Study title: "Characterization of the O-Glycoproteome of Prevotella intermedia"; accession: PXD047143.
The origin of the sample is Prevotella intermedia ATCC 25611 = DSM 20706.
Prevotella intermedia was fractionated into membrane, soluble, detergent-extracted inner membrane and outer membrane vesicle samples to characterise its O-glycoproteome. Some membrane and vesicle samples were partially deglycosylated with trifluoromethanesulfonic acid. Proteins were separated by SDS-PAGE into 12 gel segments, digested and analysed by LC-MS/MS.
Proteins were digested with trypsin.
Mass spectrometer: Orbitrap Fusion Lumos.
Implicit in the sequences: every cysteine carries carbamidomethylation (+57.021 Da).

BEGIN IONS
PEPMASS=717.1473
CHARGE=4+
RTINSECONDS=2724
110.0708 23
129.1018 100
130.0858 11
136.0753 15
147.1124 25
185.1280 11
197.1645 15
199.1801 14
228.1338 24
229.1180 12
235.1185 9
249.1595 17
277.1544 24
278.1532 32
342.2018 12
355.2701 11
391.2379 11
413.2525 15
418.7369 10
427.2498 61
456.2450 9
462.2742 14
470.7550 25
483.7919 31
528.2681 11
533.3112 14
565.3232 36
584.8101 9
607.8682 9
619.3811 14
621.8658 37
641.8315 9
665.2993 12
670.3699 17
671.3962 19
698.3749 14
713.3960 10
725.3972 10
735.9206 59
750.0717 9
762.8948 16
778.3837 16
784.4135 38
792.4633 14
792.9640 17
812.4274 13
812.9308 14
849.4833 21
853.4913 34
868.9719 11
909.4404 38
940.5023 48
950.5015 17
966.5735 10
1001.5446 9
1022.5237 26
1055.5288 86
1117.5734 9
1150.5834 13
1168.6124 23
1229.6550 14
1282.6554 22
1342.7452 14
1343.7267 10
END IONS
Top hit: KLIYTPHIYLVELNIDGVNHAAIMK
Confidence: 99%
Molecular formula: C133H213N33O35S
Intensity explained: 83%
Bond coverage: 19 of 24
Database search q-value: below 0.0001
Order not fixed by the main ion series: K1-I3, Y4-T5, P6-H7, G17-V18
Peak assignments: 129.1018 y1-H2O | 1055.5288 y10 | 427.2498 b7(2+) | 735.9206 b12(2+) | 940.5023 y9 | 784.4135 y7 | 621.8658 b10(2+) | 565.3232 b9(2+) | 853.4913 b7 | 278.1532 y2 | 483.7919 b8(2+) | 470.7550 y9(2+) | 147.1124 y1 | 277.1544 internal-IY | 228.1338 internal-LN | 110.0708 immonium H | 1168.6124 y11 | 1282.6554 y12 | 849.4833 b14(2+) | 671.3962 b11(2+) | 670.3699 y6 | 792.9640 b13(2+) isotope | 249.1595 internal-IY-CO | 950.5015 y17(2+) | 762.8948 y14(2+) | 136.0753 immonium Y | 812.9308 y15(2+) isotope | 1229.6550 b22-NH3(2+) | 619.3811 b5 | 533.3112 y5 | 792.4633 b13(2+) | 462.2742 y4 | 698.3749 y13(2+) | 812.4274 y15(2+) | 229.1180 internal-VE | 342.2018 internal-LVE | 391.2379 y3 | 185.1280 internal-AI | 868.9719 y16(2+) | 355.2701 b3 | 528.2681 y10(2+) | 130.0858 y1-NH3 | 418.7369 b7-NH3(2+) | 966.5735 b8 | 584.8101 y11(2+) | 235.1185 internal-PH | 456.2450 internal-VELN | 641.8315 y12(2+)